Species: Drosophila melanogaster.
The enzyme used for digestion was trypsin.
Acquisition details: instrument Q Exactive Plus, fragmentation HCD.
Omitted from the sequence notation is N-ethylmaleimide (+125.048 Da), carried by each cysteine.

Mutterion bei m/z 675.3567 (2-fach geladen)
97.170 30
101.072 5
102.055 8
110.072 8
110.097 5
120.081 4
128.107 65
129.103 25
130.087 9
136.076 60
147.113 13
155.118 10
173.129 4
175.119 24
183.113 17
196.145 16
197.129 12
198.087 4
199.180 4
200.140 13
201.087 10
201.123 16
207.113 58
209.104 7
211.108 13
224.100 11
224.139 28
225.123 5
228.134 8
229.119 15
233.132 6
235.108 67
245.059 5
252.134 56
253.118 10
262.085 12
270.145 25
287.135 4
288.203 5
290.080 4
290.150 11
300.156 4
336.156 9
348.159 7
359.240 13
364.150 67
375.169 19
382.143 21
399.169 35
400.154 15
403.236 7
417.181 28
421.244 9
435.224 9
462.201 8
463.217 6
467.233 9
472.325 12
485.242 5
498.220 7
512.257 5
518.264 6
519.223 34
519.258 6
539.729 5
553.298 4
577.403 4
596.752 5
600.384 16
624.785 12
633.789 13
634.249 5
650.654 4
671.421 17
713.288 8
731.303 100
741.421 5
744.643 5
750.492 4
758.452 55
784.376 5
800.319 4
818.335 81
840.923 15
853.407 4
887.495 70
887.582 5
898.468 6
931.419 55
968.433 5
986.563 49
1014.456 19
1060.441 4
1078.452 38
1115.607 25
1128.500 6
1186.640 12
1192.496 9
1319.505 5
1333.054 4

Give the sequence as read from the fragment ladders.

Precursor m/z 675.3567, charge 2+, neutral mass 1348.699 Da.

y series from the C-terminal end, starting value H2O + H+ (19.018):
y1 175.119: +156.101 = R
y2 288.203: +113.084 = L/I
y3 359.240: +71.037 = A
y4 472.325: +113.085 = L/I
y5 600.384: +128.059 = Q
y6 671.421: +71.037 = A
y7 758.452: +87.031 = S
y8 887.495: +129.043 = E
y9 986.563: +99.068 = V
y10 1115.607: +129.044 = E
y11 1186.640: +71.033 = A
Delta mass, final y ion to intact peptide (MH+): 163.07 = Y

The b series is read from the N-terminus and starts from a proton (1.007):
b2 235.108: +234.101 = possibly A + Y, or F + S, or H + P (order not shown)
b3 364.150: +129.042 = E
b4 463.217: +99.067 = V

Matched peptide: YAEVESAQLAIR. Calculated mass: 1348.699 Da. The masses do not tell L from I, so that choice is not read from the ladders.

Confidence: 99%
Annotated peaks: 101.072 imm(Q) | 102.055 imm(E) | 136.076 imm(Y) | 175.119 y1 | 207.113 a2 | 235.108 b2 | 287.135 int SAQ | 288.203 y2 | 300.156 int AEV | 336.156 a3 | 359.240 y3 | 364.150 b3 | 435.224 a4 | 463.217 b4 | 472.325 y4 | 600.384 y5 | 671.421 y6 | 741.421 y7-NH3 | 758.452 y7 | 887.495 y8 | 986.563 y9 | 1115.607 y10 | 1186.640 y11